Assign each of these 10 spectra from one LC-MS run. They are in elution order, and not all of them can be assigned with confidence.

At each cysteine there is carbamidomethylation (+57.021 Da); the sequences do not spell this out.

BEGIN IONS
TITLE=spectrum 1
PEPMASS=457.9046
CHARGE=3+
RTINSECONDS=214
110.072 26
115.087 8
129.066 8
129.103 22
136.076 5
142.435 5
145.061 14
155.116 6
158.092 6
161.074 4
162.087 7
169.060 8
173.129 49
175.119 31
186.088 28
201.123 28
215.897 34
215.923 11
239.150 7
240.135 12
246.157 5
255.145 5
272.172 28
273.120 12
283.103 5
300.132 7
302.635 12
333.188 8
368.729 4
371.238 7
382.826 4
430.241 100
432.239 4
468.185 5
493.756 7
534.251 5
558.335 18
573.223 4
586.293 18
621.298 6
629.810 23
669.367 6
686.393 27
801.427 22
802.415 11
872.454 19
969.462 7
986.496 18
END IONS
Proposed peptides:
#1 ISGQNADQKPSAR, probability 99%
Precursor error: +1.3 ppm; Intensity explained: 66%
What each peak is:
145.061: internal SG
158.092: y1-17
173.129: a2
175.119: y1
186.088: internal GQ
201.123: b2
240.135: b3-18
246.157: y2
273.120: internal SGQ
300.132: internal GQN
333.188: y3
430.241: y4
493.756: y9^2+
558.335: y5
586.293: y11^2+
621.298: y12-17^2+
629.810: y12^2+
669.367: y6-17
686.393: y6
801.427: y7
872.454: y8
969.462: y9-17
986.496: y9

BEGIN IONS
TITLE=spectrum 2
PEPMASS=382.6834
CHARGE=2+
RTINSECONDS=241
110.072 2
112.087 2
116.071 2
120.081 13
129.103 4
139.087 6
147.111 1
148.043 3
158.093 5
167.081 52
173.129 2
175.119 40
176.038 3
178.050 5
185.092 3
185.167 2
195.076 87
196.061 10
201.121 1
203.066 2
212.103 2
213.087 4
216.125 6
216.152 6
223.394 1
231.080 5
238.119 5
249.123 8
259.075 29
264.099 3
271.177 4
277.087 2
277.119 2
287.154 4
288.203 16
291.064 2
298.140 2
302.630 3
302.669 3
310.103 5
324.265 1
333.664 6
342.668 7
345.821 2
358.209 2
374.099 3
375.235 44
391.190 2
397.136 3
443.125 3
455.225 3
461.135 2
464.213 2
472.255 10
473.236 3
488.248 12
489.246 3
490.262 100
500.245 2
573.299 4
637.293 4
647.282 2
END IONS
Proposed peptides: no peptide assigned

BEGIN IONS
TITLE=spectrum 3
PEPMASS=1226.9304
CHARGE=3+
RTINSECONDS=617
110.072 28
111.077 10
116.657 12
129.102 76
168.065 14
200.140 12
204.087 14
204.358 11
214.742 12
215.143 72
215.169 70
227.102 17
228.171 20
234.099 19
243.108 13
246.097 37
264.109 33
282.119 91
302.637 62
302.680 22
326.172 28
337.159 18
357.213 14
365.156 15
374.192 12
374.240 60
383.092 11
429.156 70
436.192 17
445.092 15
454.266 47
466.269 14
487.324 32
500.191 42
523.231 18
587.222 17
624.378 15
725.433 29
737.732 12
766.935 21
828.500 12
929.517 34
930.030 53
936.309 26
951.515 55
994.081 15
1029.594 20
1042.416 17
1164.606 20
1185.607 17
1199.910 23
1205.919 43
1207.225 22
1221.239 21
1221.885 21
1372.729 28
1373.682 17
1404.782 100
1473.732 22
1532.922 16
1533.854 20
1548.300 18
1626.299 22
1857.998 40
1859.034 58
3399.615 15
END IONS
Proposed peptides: unknown

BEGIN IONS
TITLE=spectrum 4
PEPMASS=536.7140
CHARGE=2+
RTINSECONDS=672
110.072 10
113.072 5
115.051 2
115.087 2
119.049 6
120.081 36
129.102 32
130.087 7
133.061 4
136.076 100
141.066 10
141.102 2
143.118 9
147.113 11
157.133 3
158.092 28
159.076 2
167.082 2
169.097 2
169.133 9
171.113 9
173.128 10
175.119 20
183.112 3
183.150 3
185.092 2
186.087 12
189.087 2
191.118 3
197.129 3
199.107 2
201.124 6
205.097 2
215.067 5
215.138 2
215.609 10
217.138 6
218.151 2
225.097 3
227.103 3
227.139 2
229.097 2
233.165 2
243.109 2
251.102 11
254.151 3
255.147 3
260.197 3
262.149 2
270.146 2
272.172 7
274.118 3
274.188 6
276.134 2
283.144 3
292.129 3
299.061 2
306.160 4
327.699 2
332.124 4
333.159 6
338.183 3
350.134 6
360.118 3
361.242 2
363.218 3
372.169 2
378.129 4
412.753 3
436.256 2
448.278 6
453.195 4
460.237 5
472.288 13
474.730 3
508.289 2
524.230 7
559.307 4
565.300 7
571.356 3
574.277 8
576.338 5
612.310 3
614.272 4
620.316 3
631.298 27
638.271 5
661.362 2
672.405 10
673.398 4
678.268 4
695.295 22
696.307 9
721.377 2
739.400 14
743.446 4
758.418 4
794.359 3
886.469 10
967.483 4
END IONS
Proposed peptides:
#1 [Acetyl]-GDYGNAM[Oxidation]MR, probability 90%
#2 [Acetyl]-GDYGNAMM[Oxidation]R, probability 5%
Positional isomers that this scan does not fully resolve.
Precursor error: +1.9 ppm; Intensity explained: 37%
What each peak is for the first candidate:
136.076: imm(Y)
158.092: y1-17
175.119: y1
215.067: b2
243.109: internal GNA
306.160: y2
350.134: a3
360.118: b3-18
378.129: b3
453.195: y3
460.237: y4-64
524.230: y4
574.277: y5-64
631.298: y6-64
638.271: y5
678.268: y6-17
695.295: y6
794.359: y7-64

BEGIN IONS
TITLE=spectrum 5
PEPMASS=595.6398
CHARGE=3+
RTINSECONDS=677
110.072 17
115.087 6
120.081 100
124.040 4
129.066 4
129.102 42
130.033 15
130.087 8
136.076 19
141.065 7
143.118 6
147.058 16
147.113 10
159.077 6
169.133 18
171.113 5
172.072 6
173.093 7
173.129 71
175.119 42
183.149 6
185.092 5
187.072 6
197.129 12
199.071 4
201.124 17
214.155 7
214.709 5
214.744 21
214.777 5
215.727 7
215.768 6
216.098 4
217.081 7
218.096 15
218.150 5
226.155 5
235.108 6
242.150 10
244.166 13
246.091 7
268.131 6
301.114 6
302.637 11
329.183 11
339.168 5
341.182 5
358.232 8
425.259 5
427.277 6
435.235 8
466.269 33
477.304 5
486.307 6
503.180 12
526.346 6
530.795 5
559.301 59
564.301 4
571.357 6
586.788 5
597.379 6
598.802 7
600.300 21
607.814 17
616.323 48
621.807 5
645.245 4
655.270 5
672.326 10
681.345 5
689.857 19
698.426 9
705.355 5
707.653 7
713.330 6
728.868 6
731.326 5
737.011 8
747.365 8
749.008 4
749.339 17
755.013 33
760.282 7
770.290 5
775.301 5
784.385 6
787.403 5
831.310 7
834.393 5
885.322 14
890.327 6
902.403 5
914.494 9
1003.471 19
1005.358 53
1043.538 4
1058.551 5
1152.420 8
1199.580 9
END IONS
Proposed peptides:
#1 SLQLGSPVTDEGDKNPK, probability 99%
Precursor error: +1.3 ppm; Intensity explained: 21%
What each peak is:
129.102: y1-18
130.087: y1-17
147.113: y1
173.129: a2
201.124: b2
226.155: y2-18
244.166: y2
329.183: b3
341.182: y3-17
486.307: y4
600.300: y11^2+
672.326: y13^2+
705.355: b14-18^2+
728.868: y14^2+
784.385: y15-17^2+
787.403: y7
1003.471: y9

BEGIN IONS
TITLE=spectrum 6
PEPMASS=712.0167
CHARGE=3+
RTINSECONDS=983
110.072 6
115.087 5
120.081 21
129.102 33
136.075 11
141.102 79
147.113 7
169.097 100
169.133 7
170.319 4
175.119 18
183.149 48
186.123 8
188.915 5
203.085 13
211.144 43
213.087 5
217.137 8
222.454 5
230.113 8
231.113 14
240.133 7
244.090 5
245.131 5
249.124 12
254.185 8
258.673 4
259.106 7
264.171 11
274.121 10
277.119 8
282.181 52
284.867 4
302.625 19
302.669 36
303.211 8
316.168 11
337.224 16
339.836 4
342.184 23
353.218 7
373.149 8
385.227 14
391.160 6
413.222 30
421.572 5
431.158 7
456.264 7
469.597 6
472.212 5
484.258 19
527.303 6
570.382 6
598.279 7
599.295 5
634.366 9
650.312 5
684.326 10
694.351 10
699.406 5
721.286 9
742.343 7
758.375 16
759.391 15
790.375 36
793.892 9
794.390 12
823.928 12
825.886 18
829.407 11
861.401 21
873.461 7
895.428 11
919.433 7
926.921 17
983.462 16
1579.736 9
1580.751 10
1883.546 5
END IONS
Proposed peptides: no peptide assigned

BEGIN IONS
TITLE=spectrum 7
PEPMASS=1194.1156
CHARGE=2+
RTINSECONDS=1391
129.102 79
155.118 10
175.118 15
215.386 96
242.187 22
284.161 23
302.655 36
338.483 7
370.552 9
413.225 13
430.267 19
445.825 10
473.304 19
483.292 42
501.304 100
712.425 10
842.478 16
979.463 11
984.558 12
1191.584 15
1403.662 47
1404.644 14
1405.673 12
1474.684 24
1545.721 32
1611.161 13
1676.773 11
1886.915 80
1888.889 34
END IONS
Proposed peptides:
#1 STIKAPLMAAPDWEEKEMALR, probability 90%
Precursor error: +5.9 ppm; Intensity explained: 59%
What each peak is:
175.118: y1
242.187: internal IK
284.161: b3-18
430.267: b4
473.304: a5
483.292: b5-18
501.304: b5
842.478: b8
979.463: y17^2+
984.558: b10
1191.584: y9
1403.662: y11
1474.684: y12
1545.721: y13
1676.773: y14
1886.915: y16

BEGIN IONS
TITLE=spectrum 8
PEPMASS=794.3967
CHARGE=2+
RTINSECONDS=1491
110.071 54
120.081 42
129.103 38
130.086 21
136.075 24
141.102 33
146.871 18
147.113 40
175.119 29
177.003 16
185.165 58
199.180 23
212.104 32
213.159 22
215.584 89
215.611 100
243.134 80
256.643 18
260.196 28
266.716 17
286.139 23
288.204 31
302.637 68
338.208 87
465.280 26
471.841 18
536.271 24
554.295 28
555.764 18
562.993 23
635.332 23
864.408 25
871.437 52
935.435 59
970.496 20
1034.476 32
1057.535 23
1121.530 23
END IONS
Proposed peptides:
#1 [Gln->pyro-Glu]-QLLESVAYM[Oxidation]HELR, probability 99%
Precursor error: +1.6 ppm; Intensity explained: 37%
What each peak is:
110.071: imm(H)
136.075: imm(Y)
175.119: y1
288.204: y2
338.208: b3
536.271: b5-18
554.295: y4
635.332: b6-18
864.408: y6
871.437: y7-64
935.435: y7
1034.476: b9
1057.535: y9-64
1121.530: y9

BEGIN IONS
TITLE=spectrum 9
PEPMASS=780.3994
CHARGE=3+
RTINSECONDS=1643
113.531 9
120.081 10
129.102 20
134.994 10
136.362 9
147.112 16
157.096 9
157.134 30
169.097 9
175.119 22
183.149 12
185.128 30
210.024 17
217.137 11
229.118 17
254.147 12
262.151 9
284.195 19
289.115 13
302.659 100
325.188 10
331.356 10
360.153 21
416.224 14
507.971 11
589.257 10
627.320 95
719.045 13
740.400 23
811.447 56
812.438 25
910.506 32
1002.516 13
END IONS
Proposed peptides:
#1 SSNAPLMTDLDGNIVAIPNPSGR, probability 90%
Precursor error: +7.5 ppm; Intensity explained: 43%
What each peak is:
175.119: y1
284.195: internal IVA
289.115: b3
325.188: internal IPN
360.153: b4
416.224: y4
627.320: y6
740.400: y7
811.447: y8
910.506: y9

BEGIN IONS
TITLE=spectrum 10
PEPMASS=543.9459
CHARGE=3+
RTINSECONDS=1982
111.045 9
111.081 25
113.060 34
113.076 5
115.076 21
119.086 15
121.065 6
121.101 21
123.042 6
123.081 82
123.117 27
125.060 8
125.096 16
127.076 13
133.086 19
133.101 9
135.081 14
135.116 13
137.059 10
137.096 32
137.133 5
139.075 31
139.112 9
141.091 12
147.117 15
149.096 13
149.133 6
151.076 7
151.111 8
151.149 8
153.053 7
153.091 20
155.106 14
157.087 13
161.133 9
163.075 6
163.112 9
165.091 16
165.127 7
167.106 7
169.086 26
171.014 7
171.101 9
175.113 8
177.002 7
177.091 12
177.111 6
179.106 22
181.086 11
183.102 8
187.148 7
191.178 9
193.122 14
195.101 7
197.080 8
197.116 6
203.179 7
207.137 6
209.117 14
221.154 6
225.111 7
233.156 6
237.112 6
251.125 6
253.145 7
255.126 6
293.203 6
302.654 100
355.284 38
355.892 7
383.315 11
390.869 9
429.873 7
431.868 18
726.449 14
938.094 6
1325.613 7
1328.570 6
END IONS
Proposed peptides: unknown

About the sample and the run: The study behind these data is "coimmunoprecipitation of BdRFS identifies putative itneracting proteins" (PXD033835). The analysed material came from Brachypodium distachyon. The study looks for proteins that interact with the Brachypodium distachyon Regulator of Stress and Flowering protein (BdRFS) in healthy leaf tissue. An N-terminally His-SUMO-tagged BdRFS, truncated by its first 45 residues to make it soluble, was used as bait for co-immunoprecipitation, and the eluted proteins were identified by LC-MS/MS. Recorded for this sample: material: leaf; health: healthy; extract: co-immunoprecipitation eluate, in-gel trypsin digest. Proteins were proteolysed with trypsin. Acquisition details: instrument Q Exactive HF, fragmentation HCD.